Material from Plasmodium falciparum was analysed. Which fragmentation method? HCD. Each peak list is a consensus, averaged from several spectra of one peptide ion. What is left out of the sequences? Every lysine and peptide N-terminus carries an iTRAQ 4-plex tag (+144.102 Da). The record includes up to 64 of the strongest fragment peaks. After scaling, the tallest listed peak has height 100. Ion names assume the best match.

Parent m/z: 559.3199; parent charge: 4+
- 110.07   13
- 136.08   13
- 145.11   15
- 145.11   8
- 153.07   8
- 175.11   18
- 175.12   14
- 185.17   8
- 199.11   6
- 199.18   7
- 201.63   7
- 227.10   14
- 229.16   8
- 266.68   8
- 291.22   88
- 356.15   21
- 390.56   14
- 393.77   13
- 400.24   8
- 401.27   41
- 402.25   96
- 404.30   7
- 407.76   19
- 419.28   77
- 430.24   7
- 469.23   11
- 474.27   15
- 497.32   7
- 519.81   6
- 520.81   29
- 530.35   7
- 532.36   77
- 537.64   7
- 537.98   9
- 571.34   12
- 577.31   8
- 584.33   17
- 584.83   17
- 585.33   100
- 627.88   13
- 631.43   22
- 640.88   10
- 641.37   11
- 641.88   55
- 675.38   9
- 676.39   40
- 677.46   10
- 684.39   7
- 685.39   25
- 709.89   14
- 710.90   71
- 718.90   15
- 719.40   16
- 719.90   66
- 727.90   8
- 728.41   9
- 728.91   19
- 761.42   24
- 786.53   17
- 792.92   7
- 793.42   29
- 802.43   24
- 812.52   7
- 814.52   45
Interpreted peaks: 585.33 [b7^2+]; 402.25 [y2-NH3]; 291.22 [y1]; 532.36 [y3]; 419.28 [y2]; 719.90 [b10-H2O^2+]; 641.88 [b8^2+]; 814.52 [b4]; 401.27 [y2-H2O]; 676.39 [b9-H2O^2+]; 520.81 [b6^2+]; 793.42 [b11-H2O^2+]; 685.39 [b9^2+]; 802.43 [b11^2+]; 631.43 [y4]; 356.15 [int. PEE]; 728.91 [b10^2+]; 407.76 [b4^2+]; 786.53 [a4]; 145.11 [tag ion]; 390.56 [b7^3+]; 227.10 [int. PE]; 110.07 [immonium H]; 469.23 [int. PEEI]; 677.46 [b3]; 266.68 [y3^2+]; 201.63 [y2-NH3^2+]; 199.11 [int. PE-CO]
Sequence: KLFHPEEISSM[Oxidation]VLQK, probability 0.99
PTMs: oxidation on M11 | Monoisotopic mass: 2233.2506 Da | Intensity explained: 69% | Order taken from the database: K1-F3, P5-E6